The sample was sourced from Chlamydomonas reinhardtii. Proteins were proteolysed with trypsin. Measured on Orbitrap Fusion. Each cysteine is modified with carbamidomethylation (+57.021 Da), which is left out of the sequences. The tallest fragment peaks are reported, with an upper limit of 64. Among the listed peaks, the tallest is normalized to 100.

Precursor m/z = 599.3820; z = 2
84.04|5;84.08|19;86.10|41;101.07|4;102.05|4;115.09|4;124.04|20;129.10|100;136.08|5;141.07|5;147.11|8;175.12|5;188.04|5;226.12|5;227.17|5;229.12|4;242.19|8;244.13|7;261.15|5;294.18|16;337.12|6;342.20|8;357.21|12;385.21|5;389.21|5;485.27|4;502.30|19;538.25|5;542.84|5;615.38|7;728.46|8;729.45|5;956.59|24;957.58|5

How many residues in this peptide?
Residue count: 10.

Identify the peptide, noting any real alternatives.
LKDIIILQNK
Probability correct: 0.99

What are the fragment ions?
147.11 = y1; 261.15 = y2; 389.21 = y3; 502.30 = y4; 615.38 = y5; 728.46 = y6; 956.59 = y8; 542.84 = y9^2+; 242.19 = b2; 357.21 = b3; 129.10 = y1-H2O; 244.13 = y2-NH3; 485.27 = y4-NH3; 342.20 = internal-DII; 84.04 = imm(Q-NH3); 84.08 = imm(K-NH3); 86.10 = imm(L/I); 101.07 = imm(Q)

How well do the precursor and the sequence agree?
Since the calculated m/z is 599.3819, the error works out to +0.2 ppm.